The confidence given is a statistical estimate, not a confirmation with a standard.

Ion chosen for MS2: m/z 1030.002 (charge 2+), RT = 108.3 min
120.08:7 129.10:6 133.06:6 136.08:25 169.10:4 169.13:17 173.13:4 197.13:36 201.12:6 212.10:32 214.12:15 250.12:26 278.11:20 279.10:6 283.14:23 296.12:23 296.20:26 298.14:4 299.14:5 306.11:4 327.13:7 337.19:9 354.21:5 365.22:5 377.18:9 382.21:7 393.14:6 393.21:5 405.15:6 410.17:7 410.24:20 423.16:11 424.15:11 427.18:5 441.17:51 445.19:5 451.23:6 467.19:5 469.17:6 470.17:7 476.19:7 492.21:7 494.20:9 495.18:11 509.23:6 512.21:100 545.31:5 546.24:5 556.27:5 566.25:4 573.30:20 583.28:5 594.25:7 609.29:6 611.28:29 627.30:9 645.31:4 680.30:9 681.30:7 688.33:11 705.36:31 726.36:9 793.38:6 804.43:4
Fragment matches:
y1 +N 133.06
y2 +Y 296.12
y3 +N 410.17
y4 +V 509.23
y6 +PV 705.36
y7 +V 804.43
b3 +[Formyl]-SNP 327.13
b4 +N 441.17
b5 +A 512.21
b6 +V 611.28
y2-H2O 278.11
y2-NH3 279.10
y3-NH3 393.14
y4-NH3 492.21
y6-NH3 688.33
b4-H2O 423.16
b4-NH3 424.15
b5-H2O 494.20
b5-NH3 495.18
b6-NH3 594.25
b7-H2O 680.30
b8-H2O 793.38
a3 299.14
a6 583.28
internal VP-CO 169.13
internal SL-CO 173.13
internal VP 197.13
internal SL 201.12
internal NP 212.10
internal VN 214.12
internal PNA 283.14
internal VVP 296.20
internal VNY 377.18
internal PNAV 382.21
internal PVVN 410.24
internal SLED 445.19
internal PVVNY 573.30
Imm-Y 136.08
Suggested sequence: [Formyl]-SNPNAVSLEDTVVPVVNYN
ID confidence: 90%
Intensity explained: 79% | Cleavages seen: 10 of 18 | Protein match: Dipeptidyl-peptidase 5 (AFUA_2G09030, P0C959) | Residues: 703-721 | Order not shown by the fragments: S1-P3, S7-V12, P14-V15

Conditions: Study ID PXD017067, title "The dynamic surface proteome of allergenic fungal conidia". The sample: strain: CEA10; material: resting conidia. Proteins were cut into peptides with trypsin. For these measurements the instrument was Q Exactive.